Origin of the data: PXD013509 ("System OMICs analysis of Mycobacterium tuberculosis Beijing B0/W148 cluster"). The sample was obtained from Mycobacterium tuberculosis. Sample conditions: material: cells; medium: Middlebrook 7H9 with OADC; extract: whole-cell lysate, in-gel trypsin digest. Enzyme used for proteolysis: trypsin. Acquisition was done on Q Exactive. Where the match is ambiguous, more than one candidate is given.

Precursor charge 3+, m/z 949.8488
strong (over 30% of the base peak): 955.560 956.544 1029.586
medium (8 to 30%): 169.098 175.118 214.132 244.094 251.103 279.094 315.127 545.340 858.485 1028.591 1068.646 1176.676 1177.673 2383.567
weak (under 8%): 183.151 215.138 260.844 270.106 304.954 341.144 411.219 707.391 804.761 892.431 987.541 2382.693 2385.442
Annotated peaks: 175.118: y1 +R; 545.340: y5; 955.560: y9; 1068.646: y10 +I; 244.094: b3 +DAG; 315.127: b4 +A; 892.431: b9
Putative peptide: DAGAMAYLVKPFSISDLIPAIELAVSR
How sure: fairly high, 90%
Close rivals: none
Modifications: none | Monoisotopic mass: 2846.5252 Da | Mass error: -0.2 ppm | Explained intensity: 39% | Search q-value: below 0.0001 | Observed mass: 2846.525 Da